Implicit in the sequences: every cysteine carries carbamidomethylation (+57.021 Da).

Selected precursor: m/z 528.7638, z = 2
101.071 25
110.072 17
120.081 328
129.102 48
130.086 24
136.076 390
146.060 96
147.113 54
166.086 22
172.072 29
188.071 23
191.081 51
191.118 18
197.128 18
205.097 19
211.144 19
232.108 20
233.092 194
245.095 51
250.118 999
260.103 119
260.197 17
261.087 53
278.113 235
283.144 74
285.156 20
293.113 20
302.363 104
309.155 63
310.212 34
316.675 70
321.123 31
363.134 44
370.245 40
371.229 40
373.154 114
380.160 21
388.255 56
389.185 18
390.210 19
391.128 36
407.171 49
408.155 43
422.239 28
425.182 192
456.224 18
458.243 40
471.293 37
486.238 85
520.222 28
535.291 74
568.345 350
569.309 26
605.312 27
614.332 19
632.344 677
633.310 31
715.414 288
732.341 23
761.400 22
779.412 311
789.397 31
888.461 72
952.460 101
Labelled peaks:
101.071	immonium Q
120.081	immonium F
129.102	y1-H2O+
130.086	y1-NH3+
136.076	immonium Y
147.113	y1+
245.095	int PM[Oxidation]
250.118	a2+
260.103	b2-H2O+
260.197	y2+
261.087	b2-NH3+
278.113	b2+
316.675	y5++
370.245	y3-H2O+
371.229	y3-NH3+
373.154	int PM[Oxidation]Q
388.255	y3+
389.185	int M[Oxidation]QI
390.210	y6++
407.171	b3-H2O+
408.155	b3-NH3+
425.182	b3+
471.293	y4-CH4SO+
486.238	int PM[Oxidation]QI
520.222	int FPM[Oxidation]Q
535.291	y4+
568.345	y5-CH4SO+
632.344	y5+
715.414	y6-CH4SO+
779.412	y6+
First choice: NYFPM[Oxidation]QIK - almost certain
Formula: C49H73N11O13S
Calculated mass: 1055.5110 Da
Bond coverage: 6 of 7
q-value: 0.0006
From protein: Enhanced entry protein EnhA (C3928_04245, A0A0C9NYS4)
Residues: 48-55
Protein's organism: Legionella pneumophila
Measured neutral mass: 1055.513 Da

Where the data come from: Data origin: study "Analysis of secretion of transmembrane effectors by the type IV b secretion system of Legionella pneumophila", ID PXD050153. The sample derives from Legionella pneumophila. Protein cleavage by trypsin. Acquisition: HCD on Q Exactive.